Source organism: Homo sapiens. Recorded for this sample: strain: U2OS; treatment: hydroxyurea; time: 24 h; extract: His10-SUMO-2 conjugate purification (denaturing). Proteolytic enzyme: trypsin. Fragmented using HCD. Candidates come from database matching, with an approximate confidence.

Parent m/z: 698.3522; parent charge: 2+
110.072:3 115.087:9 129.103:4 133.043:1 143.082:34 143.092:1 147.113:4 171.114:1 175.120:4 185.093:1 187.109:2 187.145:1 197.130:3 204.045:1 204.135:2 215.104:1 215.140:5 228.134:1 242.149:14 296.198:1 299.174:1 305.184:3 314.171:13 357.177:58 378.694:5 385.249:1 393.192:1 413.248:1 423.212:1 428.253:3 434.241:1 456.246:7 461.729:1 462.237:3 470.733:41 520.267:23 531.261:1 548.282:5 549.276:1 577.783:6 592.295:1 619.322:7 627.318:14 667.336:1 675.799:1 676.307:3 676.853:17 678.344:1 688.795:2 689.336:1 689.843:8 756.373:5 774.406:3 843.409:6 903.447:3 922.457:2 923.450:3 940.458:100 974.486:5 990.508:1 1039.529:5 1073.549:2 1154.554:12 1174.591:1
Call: (carb)-VVDVPSHASQSAR
Posterior probability: 99%
Other contenders: none
Modified residues: carbamylation on the N-terminus; Elemental formula: C57H94N20O21; Share of listed intensity explained: 82%; Bonds covered: 9 of 12; Source protein: Atrophin-1 (ATN1, P54259); Position in protein: 753-765; Precursor neutral mass: 1394.690 Da; Order not fixed by the main ion series: S9-A12
Ions assigned: 940.458 [y9] | 357.177 [b3] | 470.733 [y9²⁺] | 143.082 [b1] | 520.267 [y10²⁺] | 627.318 [y12²⁺] | 242.149 [b2] | 314.171 [internal VDV] | 1154.554 [y11] | 115.087 [a1] | 689.843 [parent-NH3²⁺] | 619.322 [y6] | 456.246 [b4] | 577.783 [y11²⁺] | 843.409 [y8] | 1039.529 [y10] | 756.373 [y7] | 548.282 [y5] | 378.694 [y7²⁺] | 175.120 [y1] | 428.253 [a4] | 110.072 [imm H] | 197.130 [internal VP] | 187.109 [internal VD-CO] | 922.457 [y9-H2O] | 215.104 [internal VD] | 461.729 [y9-H2O²⁺] | 185.093 [internal PS] | 531.261 [y5-NH3]